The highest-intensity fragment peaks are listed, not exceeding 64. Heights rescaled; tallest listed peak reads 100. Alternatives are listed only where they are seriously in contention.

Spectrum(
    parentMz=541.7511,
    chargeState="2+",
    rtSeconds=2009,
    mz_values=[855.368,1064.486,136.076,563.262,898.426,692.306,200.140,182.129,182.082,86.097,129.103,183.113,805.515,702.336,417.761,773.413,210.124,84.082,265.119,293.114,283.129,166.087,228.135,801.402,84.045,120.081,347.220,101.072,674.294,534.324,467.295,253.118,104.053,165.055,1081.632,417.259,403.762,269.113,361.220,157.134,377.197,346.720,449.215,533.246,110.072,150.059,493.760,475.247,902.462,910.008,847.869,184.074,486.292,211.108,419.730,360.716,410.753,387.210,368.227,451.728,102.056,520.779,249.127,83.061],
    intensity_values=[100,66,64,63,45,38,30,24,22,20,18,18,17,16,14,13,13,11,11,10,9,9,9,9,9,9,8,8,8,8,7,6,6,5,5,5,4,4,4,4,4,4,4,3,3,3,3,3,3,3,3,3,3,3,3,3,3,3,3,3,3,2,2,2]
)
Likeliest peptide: QVYEGERAM - confident, 99%
Mods: none | Elemental formula: C45H71N13O16S | Calculated monoisotopic mass: 1081.4862 Da | Mass error: +1.3 ppm | Matched intensity: 46% | Bond coverage: 5 of 8 | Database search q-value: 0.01 | Residues the ladder does not order: Q1-V2, G5-E6, R7-A8
Fragment ions: 855.368 = y7, 136.076 = imm Y, 563.262 = y5, 692.306 = y6, 200.140 = a2, 210.124 = b2-H2O, 265.119 = int YE-CO, 293.114 = int YE, 228.135 = b2, 84.045 = imm E-H2O, 101.072 = a1, 674.294 = y6-H2O, 104.053 = imm M, 377.197 = y3, 150.059 = y1, 211.108 = b2-NH3, 102.056 = imm E

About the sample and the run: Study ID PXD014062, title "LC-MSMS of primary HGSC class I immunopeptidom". Organism(s): Homo sapiens. Recorded for this sample: material: ovarian tumor tissue; clinical group: high-grade serous ovarian carcinoma; extract: MHC class I immunoprecipitated peptides (W6/32). There was no protease digestion in this experiment. Instrument | Q Exactive HF.